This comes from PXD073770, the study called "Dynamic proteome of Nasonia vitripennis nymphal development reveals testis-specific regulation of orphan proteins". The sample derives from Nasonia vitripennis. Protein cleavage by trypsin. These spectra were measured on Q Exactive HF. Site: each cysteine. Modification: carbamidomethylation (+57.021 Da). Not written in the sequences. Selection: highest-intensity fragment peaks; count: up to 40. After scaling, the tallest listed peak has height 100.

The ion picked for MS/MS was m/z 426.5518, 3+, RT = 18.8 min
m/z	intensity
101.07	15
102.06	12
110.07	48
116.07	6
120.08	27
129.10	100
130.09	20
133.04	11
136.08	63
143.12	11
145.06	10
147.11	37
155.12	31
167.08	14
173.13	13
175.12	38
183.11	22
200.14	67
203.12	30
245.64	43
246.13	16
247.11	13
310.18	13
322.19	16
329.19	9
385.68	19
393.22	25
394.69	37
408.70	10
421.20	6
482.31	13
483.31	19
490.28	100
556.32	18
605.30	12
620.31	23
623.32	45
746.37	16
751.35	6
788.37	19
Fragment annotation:
120.08	imm F
133.04	a1
175.12	y1
245.64	y4 2+
246.13	a2
322.19	y2
385.68	b6-H2O 2+
393.22	y3
394.69	b6 2+
490.28	y4
605.30	y5
788.37	b6
Candidates:
1. CLRDKDPAFR (confidence 99%)
Formula: C54H88N18O16S; Mass error: -0.8 ppm; Matched intensity: 34%; Backbone bonds with an ion: 5 of 9; Source protein: Peptidase S1 domain-containing protein (100114610, A0A7M7IQW6); Residues: 72-81; Taxon: Nasonia vitripennis; Observed mass: 1276.634 Da; Order not fixed by the main ion series: C1-K5